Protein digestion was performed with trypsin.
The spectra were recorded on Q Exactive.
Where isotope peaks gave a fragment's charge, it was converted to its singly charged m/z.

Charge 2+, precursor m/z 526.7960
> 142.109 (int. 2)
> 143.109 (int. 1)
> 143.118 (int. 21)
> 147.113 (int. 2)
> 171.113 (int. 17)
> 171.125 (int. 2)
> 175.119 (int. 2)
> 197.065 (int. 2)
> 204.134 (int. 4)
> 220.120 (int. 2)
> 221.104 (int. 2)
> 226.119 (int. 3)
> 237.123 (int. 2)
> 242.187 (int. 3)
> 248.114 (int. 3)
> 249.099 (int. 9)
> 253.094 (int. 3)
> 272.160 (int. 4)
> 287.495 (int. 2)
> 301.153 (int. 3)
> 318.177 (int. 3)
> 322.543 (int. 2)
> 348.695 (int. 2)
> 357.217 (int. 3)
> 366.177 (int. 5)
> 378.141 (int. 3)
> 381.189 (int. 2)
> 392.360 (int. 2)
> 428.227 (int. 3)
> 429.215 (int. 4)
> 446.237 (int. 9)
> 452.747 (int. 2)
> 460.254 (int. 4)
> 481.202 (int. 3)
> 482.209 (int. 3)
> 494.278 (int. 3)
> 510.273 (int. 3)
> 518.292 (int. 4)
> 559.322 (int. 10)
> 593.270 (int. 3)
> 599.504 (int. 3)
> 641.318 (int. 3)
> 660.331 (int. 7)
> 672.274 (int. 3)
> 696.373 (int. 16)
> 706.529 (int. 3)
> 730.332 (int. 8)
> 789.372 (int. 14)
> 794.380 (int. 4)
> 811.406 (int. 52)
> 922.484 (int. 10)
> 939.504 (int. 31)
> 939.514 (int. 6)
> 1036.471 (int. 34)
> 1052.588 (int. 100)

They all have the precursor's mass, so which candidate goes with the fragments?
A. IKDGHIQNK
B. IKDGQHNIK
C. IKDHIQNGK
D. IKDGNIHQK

Choice C, IKDHIQNGK. A count of matched b and y ions gives 7 for A, 7 for B, 12 for C and 7 for D.

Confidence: very high
Assignments:
147.113 → y1
204.134 → y2
242.187 → b2
301.153 → y3-NH3
318.177 → y3
348.695 → y6 2+
357.217 → b3
366.177 → int. DHI
381.189 → int. KDH
428.227 → y4-H2O
429.215 → y4-NH3
446.237 → y4
494.278 → b4
518.292 → parent-NH3 2+
559.322 → y5
696.373 → y6
794.380 → y7-NH3
811.406 → y7
922.484 → y8-NH3
939.504 → y8
1052.588 → parent